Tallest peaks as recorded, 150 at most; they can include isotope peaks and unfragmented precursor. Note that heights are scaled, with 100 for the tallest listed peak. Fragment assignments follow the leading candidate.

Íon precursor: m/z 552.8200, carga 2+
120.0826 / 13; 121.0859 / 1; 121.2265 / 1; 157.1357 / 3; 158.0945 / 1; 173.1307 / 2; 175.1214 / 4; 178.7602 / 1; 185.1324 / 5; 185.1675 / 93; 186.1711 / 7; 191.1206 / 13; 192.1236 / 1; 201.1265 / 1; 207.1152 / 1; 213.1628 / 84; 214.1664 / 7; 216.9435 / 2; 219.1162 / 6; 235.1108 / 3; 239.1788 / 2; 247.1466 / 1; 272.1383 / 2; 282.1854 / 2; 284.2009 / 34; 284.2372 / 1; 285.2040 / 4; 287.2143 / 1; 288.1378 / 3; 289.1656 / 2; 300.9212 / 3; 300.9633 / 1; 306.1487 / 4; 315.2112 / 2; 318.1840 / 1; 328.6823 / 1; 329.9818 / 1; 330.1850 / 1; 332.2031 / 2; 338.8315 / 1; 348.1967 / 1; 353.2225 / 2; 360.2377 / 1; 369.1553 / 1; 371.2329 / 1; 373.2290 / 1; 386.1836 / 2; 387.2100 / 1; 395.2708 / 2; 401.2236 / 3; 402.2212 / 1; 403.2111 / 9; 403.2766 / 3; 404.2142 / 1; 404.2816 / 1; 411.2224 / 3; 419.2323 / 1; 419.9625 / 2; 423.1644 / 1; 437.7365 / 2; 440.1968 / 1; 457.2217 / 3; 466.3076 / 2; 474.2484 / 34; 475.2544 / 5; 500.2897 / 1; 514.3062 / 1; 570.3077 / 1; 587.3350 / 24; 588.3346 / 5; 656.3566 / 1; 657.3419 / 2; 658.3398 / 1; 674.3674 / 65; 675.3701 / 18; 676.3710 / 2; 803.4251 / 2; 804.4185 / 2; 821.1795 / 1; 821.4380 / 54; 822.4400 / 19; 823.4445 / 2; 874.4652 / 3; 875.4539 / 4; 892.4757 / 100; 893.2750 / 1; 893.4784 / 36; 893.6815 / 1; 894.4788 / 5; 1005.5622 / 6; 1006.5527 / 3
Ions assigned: 892.4757 (y8); 185.1675 (a2); 213.1628 (b2); 674.3674 (y6); 821.4380 (y7); 893.4784 (y8 isotope); 474.2484 (y4); 284.2009 (b3); 587.3350 (y5); 822.4400 (y7 isotope); 675.3701 (y6 isotope); 191.1206 (int AF-CO); 120.0826 (imm(F)); 403.2111 (y3); 186.1711 (a2 isotope); 214.1664 (b2 isotope); 219.1162 (int AF); 1005.5622 (y9); 475.2544 (y4 isotope); 185.1324 (int LA); 588.3346 (y5 isotope); 894.4788 (y8 2nd isotope); 306.1487 (int AFS); 285.2040 (b3 isotope); 875.4539 (y8-NH3); 175.1214 (y1); 457.2217 (y4-NH3); 411.2224 (y7 2+); 288.1378 (int AFS-H2O); 157.1357 (int LA-CO); 235.1108 (int FS); 874.4652 (y8-H2O); 657.3419 (y6-NH3); 804.4185 (y7-NH3); 289.1656 (y2); 173.1307 (int SI-CO); 386.1836 (y3-NH3); 823.4445 (y7 2nd isotope); 437.7365 (y8-H2O 2+); 272.1383 (y2-NH3); 803.4251 (y7-H2O); 676.3710 (y6 2nd isotope); 332.2031 (int LAF); 402.2212 (y7-H2O 2+); 656.3566 (y6-H2O); 570.3077 (y5-NH3); 404.2142 (y3 isotope); 419.2323 (int LAFS); 330.1850 (int FSI-H2O); 328.6823 (y6-H2O 2+); 500.2897 (b5-H2O); 207.1152 (int FS-CO); 192.1236 (int AF-CO isotope); 121.0859 (imm(F) isotope); 158.0945 (y1-NH3); 348.1967 (int FSI); 658.3398 (y6-NH3 isotope); 201.1265 (int SI)
Best match: VLAFSIANNR
Confidence in the match: high
Molecular formula: C49H81N15O14
Calculated monoisotopic mass: 1103.6087 Da
Matched intensity: 94%
Cleavages seen: 9 of 9
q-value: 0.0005
Species: Carnobacterium divergens
Precursor neutral mass: 1103.625 Da
Order not fixed by the main ion series: none

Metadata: Sample conditions: material: bacterial cells; medium: meat simulation medium; time: exponential growth phase. Digested with trypsin. Tandem mass spectra were obtained on Q Exactive HF-X by means of HCD fragmentation.